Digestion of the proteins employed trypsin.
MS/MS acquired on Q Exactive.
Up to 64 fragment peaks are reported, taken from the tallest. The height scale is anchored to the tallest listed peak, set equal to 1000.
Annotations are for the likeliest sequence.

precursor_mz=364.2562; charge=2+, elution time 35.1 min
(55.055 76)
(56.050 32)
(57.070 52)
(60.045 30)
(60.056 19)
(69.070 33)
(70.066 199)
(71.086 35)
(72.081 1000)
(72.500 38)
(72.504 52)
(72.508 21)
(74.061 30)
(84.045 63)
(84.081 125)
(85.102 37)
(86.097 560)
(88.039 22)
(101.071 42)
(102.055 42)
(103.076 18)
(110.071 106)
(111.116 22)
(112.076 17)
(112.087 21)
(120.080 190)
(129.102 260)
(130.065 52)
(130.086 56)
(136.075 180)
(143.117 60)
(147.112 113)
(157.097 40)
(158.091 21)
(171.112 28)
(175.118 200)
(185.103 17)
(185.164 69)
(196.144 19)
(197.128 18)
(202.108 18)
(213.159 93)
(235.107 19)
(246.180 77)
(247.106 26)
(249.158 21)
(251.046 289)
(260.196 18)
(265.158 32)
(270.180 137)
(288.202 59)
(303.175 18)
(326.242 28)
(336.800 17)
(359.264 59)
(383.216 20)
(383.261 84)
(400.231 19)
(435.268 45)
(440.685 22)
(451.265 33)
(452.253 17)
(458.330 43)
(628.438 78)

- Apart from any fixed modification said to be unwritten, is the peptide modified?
  The answer is no.

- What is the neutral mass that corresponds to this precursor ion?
  726.498 Da, from (m/z − 1.00728) × 2.

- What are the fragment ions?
  y1 +K = 147.112 | y2 +V = 246.180 | y3 +L = 359.264 | y4 +V = 458.330 | y6 +GI = 628.438 | b2 +VG = 157.097 | b3 +I = 270.180 | y1-NH3 = 130.086 | a2 = 129.102 | GI-CO internal = 143.117 | GI internal = 171.112 | IV-CO internal = 185.164 | IV internal = 213.159 | IVL internal = 326.242 | GIVL internal = 383.261 | V immonium = 72.081 | K-NH3 immonium = 84.081 | L/I immonium = 86.097

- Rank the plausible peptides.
  1) VGIVLVK, confident